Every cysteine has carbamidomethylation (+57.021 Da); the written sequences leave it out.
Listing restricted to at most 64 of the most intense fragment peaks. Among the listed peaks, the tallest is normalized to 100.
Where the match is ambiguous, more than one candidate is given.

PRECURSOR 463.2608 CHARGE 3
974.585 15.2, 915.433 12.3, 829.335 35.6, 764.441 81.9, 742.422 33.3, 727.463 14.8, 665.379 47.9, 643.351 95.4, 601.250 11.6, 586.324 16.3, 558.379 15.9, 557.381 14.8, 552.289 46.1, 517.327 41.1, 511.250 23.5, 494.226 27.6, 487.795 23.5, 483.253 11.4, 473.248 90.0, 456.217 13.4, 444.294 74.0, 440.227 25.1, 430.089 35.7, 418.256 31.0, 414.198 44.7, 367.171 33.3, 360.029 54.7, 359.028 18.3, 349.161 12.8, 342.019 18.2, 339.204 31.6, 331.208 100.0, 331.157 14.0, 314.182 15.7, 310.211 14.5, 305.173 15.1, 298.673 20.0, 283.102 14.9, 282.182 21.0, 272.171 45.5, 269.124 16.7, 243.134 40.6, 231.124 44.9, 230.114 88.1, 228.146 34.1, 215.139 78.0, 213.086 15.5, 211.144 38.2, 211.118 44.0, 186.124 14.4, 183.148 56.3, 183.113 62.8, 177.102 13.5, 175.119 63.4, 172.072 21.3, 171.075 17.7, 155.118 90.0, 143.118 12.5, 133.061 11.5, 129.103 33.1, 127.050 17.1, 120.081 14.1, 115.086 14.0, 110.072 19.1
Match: LEGNPIVLGKHPN (99%)
Modifications: none; Precursor error: -1.0 ppm; Share of listed intensity explained: 30%; Bond coverage: 9 of 12; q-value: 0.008; Measured neutral mass: 1386.761 Da; Order not shown by the fragments: L1-E2, G3-N4, G9-K10
Peaks accounted for:
974.585 15.2 y9, 915.433 12.3 ?, 829.335 35.6 ?, 764.441 81.9 y7, 742.422 33.3 ?, 727.463 14.8 ?, 665.379 47.9 y6, 643.351 95.4 ?, 601.250 11.6 ?, 586.324 16.3 ?, 558.379 15.9 ?, 557.381 14.8 ?, 552.289 46.1 y5, 517.327 41.1 ?, 511.250 23.5 b5, 494.226 27.6 b5-NH3, 487.795 23.5 y9++, 483.253 11.4 a5, 473.248 90.0 ?, 456.217 13.4 ?, 444.294 74.0 ?, 440.227 25.1 ?, 430.089 35.7 ?, 418.256 31.0 ?, 414.198 44.7 b4, 367.171 33.3 y3, 360.029 54.7 ?, 359.028 18.3 ?, 349.161 12.8 y3-H2O, 342.019 18.2 ?, 339.204 31.6 ?, 331.208 100.0 ?, 331.157 14.0 ?, 314.182 15.7 ?, 310.211 14.5 internal PIV, 305.173 15.1 ?, 298.673 20.0 ?, 283.102 14.9 ?, 282.182 21.0 ?, 272.171 45.5 ?, 269.124 16.7 internal GNP, 243.134 40.6 b2, 231.124 44.9 ?, 230.114 88.1 y2, 228.146 34.1 ?, 215.139 78.0 a2, 213.086 15.5 y2-NH3, 211.144 38.2 ?, 211.118 44.0 ?, 186.124 14.4 ?, 183.148 56.3 ?, 183.113 62.8 ?, 177.102 13.5 ?, 175.119 63.4 ?, 172.072 21.3 ?, 171.075 17.7 ?, 155.118 90.0 ?, 143.118 12.5 ?, 133.061 11.5 y1, 129.103 33.1 ?, 127.050 17.1 ?, 120.081 14.1 ?, 115.086 14.0 ?, 110.072 19.1 immonium H

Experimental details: Organism(s): Homo sapiens. Degenerated human intervertebral disc tissues from patients undergoing surgery for low back pain were graded histologically as mild or severe degeneration. Label-free proteomics compared protein abundance between the two groups, with matched plasma also analysed. The enzyme used for digestion was trypsin. These are HCD spectra acquired on Q Exactive HF.